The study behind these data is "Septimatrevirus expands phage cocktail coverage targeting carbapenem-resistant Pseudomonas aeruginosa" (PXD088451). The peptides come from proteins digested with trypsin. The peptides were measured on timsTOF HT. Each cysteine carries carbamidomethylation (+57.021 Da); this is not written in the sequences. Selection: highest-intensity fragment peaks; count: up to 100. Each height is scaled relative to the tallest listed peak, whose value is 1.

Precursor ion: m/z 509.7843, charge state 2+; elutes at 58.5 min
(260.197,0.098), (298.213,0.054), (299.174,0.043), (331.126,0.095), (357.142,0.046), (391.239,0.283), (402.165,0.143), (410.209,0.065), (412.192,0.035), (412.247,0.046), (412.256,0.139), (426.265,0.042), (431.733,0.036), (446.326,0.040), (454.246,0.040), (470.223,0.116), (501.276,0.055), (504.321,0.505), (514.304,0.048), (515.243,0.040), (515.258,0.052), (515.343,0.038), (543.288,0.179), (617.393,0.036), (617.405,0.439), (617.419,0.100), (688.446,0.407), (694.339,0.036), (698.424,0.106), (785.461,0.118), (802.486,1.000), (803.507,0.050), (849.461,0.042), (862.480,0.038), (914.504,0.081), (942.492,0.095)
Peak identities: 260.197: y(2), 391.239: y(3), 504.321: y(4), 617.405: y(5), 688.446: y(6), 802.486: y(7), 331.126: b(3), 402.165: b(4), 515.243: b(5), 785.461: y(7)-17, 914.504: y(8)-17, 501.276: precursor-17(2+), 298.213: internal AII, 299.174: internal NAI, 412.256: internal NAII
Best match: SENAIIMLK
Chance of being right: 0.99
Alternative assignments: none close
Elemental formula: C44H79N11O14S